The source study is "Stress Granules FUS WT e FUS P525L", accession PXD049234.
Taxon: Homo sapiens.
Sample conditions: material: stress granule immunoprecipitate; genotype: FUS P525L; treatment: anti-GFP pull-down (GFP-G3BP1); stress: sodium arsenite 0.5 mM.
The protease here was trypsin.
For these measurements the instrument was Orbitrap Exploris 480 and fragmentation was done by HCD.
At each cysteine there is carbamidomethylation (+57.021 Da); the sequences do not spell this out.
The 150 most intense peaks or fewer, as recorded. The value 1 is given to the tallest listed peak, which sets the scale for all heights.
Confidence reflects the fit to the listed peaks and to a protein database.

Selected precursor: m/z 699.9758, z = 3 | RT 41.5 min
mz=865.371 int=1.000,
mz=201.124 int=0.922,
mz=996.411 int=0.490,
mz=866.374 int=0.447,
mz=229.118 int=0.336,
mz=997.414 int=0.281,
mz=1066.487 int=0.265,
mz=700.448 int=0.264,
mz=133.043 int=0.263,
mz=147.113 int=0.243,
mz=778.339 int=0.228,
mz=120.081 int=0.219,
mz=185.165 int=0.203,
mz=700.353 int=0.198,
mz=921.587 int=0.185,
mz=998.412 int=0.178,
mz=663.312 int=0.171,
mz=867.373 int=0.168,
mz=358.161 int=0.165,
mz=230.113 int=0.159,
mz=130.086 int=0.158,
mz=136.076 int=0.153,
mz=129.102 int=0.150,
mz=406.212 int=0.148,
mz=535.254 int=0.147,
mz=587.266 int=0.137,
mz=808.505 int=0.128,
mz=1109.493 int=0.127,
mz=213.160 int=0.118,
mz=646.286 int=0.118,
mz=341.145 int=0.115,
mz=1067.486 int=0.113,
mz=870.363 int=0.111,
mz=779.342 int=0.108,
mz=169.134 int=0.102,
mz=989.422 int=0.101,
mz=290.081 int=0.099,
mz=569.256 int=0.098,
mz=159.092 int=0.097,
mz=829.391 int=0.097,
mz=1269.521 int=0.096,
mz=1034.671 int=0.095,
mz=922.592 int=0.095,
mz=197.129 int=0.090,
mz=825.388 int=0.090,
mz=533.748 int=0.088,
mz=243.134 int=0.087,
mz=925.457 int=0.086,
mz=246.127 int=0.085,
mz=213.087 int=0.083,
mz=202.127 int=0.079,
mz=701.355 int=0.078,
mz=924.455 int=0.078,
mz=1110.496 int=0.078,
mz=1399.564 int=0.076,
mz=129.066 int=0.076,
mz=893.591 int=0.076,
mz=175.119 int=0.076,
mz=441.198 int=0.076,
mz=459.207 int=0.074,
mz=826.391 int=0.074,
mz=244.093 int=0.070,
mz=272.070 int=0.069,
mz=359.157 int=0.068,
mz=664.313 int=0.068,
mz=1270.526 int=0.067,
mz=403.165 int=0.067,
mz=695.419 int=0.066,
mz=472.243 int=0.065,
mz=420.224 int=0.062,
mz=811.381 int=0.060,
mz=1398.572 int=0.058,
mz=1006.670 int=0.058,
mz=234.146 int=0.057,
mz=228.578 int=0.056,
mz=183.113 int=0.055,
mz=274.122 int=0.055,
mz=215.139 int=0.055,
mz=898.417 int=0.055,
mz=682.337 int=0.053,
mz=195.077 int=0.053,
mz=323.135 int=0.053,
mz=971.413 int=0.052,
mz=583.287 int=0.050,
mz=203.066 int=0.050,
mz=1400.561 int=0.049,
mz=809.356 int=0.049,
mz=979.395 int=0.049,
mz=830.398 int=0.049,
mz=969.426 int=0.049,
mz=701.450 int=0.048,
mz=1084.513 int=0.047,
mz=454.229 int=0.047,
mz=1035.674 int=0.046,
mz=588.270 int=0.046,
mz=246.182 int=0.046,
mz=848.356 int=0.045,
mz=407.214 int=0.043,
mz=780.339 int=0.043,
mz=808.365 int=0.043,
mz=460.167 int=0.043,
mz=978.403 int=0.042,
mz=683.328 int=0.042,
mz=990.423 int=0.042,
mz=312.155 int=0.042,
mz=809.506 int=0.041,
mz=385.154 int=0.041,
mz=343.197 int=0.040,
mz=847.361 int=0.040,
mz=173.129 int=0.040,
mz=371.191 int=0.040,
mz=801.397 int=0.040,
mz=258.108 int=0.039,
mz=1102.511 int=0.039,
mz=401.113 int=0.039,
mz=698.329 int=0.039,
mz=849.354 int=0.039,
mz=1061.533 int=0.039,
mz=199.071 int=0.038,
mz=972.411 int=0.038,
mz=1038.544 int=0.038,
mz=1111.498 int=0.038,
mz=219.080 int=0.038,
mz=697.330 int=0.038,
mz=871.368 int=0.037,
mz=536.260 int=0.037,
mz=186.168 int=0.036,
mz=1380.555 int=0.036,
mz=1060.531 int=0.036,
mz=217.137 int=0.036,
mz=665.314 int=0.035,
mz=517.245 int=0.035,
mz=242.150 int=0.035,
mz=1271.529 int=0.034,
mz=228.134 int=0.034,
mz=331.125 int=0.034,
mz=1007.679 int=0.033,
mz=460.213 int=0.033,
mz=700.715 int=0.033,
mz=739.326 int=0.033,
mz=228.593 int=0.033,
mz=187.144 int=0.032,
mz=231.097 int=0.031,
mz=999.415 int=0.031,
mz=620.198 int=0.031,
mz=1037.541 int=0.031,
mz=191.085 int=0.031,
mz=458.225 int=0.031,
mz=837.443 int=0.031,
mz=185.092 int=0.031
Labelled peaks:
147.113	y1 +K
246.182	y2 +V
406.212	y3 +C
535.254	y4 +E
663.312	y5 +Q
778.339	y6 +D
865.371	y7 +S
996.411	y8 +M
1109.493	y9 +L
1269.521	y10 +C
1398.572	y11 +E
229.118	b2 +DL
358.161	b3 +E
459.207	b4 +T
587.266	b5 +Q
829.391	b7 +IE
989.422	b8 +C
1102.511	b9 +L
129.102	y1-18
130.086	y1-17
517.245	y4-18
646.286	y5-17
847.361	y7-18
978.403	y8-18
979.395	y8-17
1380.555	y11-18
441.198	b4-18
569.256	b5-18
682.337	b6-18
683.328	b6-17
811.381	b7-18
971.413	b8-18
201.124	a2
801.397	a7
191.085	internal MS-28
203.066	internal SD
213.087	internal ET-18
215.139	internal LE-28
219.080	internal MS
230.113	internal TQ
231.097	internal ET
242.150	internal QI
243.134	internal LE
244.093	internal DQ
246.127	internal CL-28
258.108	internal QE
272.070	internal EC-18
274.122	internal CL
290.081	internal EC
331.125	internal SDQ
341.145	internal ETQ-18
343.197	internal TQI
359.157	internal ETQ
371.191	internal QIE
385.154	internal IEC-18
403.165	internal IEC
460.167	internal SDQE
472.243	internal LETQ
133.043	imm C(cam)
202.127	a2 13C
407.214	y3 13C
460.213	b4 13C
536.260	y4 13C
588.270	b5 13C
664.313	y5 13C
665.314	y5 13C2
779.342	y6 13C
780.339	y6 13C2
830.398	b7 13C
866.374	y7 13C
867.373	y7 13C2
972.411	b8-18 13C
990.423	b8 13C
997.414	y8 13C
998.412	y8 13C2
999.415	y8 13C3
1110.496	y9 13C
1111.498	y9 13C2
1270.526	y10 13C
1271.529	y10 13C2
1399.564	y11 13C
1400.561	y11 13C2
Peptide: DLETQIECLMSDQECVK
Confidence in the match: confident, 99%
Chemical formula: C84H140N22O34S3
Monoisotopic mass: 2096.9064 Da
Matched intensity: 66%
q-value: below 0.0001
Species: Homo sapiens
Neutral mass: 2096.906 Da